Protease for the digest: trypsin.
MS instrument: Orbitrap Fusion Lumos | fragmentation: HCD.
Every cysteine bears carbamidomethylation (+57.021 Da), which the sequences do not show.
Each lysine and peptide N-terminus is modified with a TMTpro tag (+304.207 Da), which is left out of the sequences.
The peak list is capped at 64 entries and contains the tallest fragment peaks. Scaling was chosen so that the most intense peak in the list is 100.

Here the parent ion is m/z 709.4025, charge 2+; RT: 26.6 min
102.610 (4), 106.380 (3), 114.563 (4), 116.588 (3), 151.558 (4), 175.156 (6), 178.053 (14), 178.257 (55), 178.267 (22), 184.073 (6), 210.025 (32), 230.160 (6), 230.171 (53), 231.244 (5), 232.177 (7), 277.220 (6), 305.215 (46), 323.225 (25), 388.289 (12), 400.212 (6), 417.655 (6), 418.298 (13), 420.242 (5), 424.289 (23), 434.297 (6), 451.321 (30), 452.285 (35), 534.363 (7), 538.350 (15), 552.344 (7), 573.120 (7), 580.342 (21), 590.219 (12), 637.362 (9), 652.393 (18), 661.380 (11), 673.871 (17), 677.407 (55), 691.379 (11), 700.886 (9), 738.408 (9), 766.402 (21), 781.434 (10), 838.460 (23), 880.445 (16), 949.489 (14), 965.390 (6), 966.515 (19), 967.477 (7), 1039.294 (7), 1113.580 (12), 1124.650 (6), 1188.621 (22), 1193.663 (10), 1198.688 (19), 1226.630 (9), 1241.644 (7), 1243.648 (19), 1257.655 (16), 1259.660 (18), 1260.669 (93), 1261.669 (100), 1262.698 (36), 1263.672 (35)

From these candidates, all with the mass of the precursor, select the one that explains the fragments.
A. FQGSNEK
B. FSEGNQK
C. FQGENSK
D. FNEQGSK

The peptide is FQGENSK (C).

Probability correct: 0.99
What each peak is:
- y1, 451.321
- y2, 538.350
- y3, 652.393
- y4, 781.434
- y5, 838.460
- y6, 966.515
- b1, 452.285
- b2, 580.342
- b3, 637.362
- b4, 766.402
- b5, 880.445
- b6, 967.477
- y1-NH3, 434.297
- y6-NH3, 949.489
- a1, 424.289
- a2, 552.344
- a4, 738.408
- precursor-NH3^2, 700.886
- tag ion, 305.215